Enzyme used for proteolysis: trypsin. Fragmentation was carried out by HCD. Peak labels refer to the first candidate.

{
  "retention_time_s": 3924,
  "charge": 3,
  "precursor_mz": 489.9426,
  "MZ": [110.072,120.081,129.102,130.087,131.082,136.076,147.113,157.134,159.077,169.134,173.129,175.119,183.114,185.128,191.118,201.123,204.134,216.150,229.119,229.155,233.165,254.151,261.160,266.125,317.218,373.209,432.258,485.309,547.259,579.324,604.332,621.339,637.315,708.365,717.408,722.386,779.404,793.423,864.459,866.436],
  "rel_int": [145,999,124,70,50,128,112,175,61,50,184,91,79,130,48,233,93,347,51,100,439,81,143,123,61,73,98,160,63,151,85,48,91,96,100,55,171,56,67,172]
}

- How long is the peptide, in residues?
  The peptide is 13 residues long.

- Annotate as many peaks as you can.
  120.081 F immonium, 129.102 y1-H2O, 130.087 y1-NH3, 131.082 y2++, 147.113 y1, 173.129 internal-LS-CO, 183.114 internal-LS-H2O, 201.123 internal-LS, 233.165 a2, 261.160 b2, 604.332 b11++, 722.386 b6, 779.404 b7, 866.436 b8

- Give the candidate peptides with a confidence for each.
  FLSNFLGSKRGNK, probability 95%

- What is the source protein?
  Protein Wnt-9b (WNT9B, O14905, Homo sapiens), residues 172 to 184.

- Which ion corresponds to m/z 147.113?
  The ion at m/z 147.113 is y1, corresponding to the last residue (K), charge 1+.

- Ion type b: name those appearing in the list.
  b2, b6, b7, b8 and b11.

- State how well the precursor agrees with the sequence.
  Using the theoretical m/z of 489.9404, one obtains an error of +4.5 ppm.